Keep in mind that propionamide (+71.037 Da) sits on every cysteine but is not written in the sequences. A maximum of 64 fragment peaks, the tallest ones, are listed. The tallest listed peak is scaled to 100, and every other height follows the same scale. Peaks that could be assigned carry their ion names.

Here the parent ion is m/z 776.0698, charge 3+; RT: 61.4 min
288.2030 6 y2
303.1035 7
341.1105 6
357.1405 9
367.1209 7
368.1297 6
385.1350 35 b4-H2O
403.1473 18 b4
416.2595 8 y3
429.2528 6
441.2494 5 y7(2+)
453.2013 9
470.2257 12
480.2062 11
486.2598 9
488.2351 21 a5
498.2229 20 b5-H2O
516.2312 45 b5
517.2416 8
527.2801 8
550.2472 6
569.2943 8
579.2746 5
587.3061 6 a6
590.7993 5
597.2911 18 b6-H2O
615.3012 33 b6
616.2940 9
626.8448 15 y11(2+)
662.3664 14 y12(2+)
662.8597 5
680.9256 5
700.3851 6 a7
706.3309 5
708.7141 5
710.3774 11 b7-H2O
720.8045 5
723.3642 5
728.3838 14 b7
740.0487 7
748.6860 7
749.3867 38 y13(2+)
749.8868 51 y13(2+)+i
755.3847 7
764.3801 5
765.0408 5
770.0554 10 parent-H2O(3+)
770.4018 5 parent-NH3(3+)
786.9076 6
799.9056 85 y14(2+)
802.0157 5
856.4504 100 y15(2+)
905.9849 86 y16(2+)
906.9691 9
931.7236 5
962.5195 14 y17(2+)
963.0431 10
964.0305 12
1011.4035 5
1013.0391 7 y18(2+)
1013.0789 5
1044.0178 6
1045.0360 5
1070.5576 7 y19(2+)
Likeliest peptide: EGDTLVLTCAVTGNPRPN(deam)QIR [80%]; EGDTLVLTCAVTGNPRPNQ(deam)IR [5%]; EGDTLVLTCAVTGN(deam)PRPNQIR [5%]
Organism: Homo sapiens; Precursor neutral mass: 2325.188 Da

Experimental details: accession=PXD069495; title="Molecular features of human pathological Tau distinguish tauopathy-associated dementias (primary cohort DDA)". The sample material stems from Homo sapiens. Experimental condition: material: cerebral cortex; clinical group: Alzheimer disease; extract: sarkosyl-insoluble fraction. Proteins were digested with trypsin. Acquisition was done on timsTOF Pro.